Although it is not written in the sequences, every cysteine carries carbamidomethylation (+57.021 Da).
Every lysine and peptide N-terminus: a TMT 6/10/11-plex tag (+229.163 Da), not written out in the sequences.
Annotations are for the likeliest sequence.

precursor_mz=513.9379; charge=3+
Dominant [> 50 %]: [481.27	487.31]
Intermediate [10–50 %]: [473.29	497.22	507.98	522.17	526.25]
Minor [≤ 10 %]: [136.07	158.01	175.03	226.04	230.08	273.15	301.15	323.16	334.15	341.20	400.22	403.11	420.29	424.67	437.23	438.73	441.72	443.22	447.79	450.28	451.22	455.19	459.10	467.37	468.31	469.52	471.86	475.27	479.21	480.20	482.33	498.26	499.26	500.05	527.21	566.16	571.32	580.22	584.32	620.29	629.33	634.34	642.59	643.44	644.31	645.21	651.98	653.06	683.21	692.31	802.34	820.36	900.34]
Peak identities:
* 175.03 = y1 +R
* 497.22 = y4 +PPQ
* 820.36 = y6 +RS[Phospho]
* 620.29 = y11++
* 301.15 = b1 +A
* 455.19 = b3 +PG
* 526.25 = b4 +A
* 438.73 = b7++ +PPR
* 522.17 = b8++ +S[Phospho]
* 683.21 = b11++ +PPQ
* 479.21 = y4-H2O
* 566.16 = y5-H3PO4
* 802.34 = y6-H2O
* 473.29 = b8-H3PO4++
* 634.34 = b11-H3PO4++
* 273.15 = a1
* 481.27 = p-H3PO4+++
* 527.21 = b4 M+1
Peptide candidates:
- APGAPPRS[Phospho]PPQR | confident
Chemical formula: C61[13C]4H108N20[15N]O20P
Calculated mass: 1538.7922 Da
Precursor error: -0.2 ppm
Share of listed intensity explained: 51%
Precursor neutral mass: 1538.792 Da

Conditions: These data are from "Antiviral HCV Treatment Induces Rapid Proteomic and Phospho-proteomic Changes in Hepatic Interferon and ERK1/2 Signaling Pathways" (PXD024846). Species sampled: Homo sapiens. Recorded for this sample: material: liver biopsy; clinical group: chronic hepatitis C virus infection; treatment: before and after direct-acting antiviral therapy mixed in TMT plex. Tandem mass spectra were obtained on Orbitrap Fusion. Fragment m/z values are accurate only to about 0.5.